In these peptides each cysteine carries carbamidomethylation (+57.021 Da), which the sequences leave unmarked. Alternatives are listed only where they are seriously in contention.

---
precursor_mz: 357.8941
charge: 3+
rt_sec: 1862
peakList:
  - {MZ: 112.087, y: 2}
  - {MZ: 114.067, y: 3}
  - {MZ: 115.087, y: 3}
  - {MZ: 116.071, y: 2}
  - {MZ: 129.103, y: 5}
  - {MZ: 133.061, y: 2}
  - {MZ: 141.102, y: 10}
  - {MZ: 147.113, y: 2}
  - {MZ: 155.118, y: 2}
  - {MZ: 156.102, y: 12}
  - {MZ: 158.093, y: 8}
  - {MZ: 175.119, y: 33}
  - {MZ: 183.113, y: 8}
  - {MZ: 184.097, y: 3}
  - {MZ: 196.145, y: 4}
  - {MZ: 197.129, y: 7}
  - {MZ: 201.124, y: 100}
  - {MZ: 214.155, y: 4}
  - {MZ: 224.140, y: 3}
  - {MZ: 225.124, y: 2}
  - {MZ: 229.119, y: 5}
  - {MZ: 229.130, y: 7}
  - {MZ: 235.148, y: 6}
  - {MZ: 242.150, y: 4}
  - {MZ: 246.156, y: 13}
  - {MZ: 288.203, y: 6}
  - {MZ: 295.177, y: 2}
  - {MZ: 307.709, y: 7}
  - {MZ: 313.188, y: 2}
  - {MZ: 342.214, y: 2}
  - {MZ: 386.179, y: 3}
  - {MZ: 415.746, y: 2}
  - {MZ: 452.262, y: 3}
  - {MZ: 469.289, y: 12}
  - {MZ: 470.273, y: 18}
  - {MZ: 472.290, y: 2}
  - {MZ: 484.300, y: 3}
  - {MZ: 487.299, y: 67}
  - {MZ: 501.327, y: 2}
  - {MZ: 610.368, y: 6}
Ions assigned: 175.119: y(1) | 501.327: y(4) | 307.709: y(5)^2 | 415.746: y(7)^2 | 472.290: y(8)^2 | 158.093: y(1)-NH3 | 484.300: y(4)-NH3 | 112.087: imm. R-NH3
Proposed peptides:
1. KLTDIGIRR [90%]
Chemical formula: C46H86N16O13
Explained intensity: 15%
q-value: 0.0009
From protein: Long-chain specific acyl-CoA dehydrogenase, mitochondrial (Acadl, A0A0R4J083)
Protein positions: 43-51
Neutral mass: 1070.660 Da
Order not fixed by the main ion series: T3-D4, G6-R8

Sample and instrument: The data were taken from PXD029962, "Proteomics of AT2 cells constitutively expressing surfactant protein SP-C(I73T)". The sample is from Mus musculus. Experimental condition: strain: C57BL/6J; material: isolated lung alveolar type 2 cells; genotype: Sftpc I73T knock-in (I73T/CreERT). Proteolytic enzyme: trypsin. The measurements used Q Exactive HF as the mass spectrometer and HCD for fragmentation.